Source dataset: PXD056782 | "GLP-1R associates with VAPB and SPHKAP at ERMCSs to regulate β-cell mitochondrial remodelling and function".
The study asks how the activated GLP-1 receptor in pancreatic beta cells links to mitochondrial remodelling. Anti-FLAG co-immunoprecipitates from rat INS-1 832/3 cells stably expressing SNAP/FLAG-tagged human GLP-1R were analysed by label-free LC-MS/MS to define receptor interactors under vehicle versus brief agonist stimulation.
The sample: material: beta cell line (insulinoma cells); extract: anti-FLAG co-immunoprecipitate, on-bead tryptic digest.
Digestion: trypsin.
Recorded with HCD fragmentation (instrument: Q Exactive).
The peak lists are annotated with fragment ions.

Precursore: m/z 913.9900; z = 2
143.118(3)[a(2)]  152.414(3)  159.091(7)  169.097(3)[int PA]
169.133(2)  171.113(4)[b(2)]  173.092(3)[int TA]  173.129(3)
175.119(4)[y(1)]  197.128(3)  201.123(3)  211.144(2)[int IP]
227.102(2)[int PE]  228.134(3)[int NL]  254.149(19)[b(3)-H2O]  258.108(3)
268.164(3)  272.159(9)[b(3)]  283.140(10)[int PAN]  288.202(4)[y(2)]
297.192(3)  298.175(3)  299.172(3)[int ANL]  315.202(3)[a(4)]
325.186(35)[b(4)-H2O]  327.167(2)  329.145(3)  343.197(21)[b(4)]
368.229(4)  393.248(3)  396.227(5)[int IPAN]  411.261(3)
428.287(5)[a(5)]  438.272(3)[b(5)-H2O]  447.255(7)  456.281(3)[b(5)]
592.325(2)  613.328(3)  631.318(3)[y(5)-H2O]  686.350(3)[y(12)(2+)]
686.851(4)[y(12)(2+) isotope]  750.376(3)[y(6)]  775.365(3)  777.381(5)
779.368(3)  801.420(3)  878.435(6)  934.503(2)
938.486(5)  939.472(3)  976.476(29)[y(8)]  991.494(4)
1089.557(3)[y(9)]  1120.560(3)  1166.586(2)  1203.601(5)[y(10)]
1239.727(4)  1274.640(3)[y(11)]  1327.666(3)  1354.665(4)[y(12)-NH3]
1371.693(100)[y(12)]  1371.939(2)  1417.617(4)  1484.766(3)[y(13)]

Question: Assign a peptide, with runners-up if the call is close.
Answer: GLTAIPANLPETMTEIR
Confidence in the match: very high
Alternative assignments: nothing close

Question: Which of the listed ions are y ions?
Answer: y1, y2, y6, y8, y9, y10, y11, y12 and y13.

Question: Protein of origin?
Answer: Slit homolog 1 protein (Slit1, O88279), residues 299 to 315; the same sequence is also encoded elsewhere (other genes: 1).

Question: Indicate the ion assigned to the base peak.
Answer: m/z 1371.693: y(12), the last 12 residues (PANLPETMTEIR), charge 1+.

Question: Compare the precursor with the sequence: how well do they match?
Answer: The computed m/z is 913.9877; the error is therefore +2.6 ppm.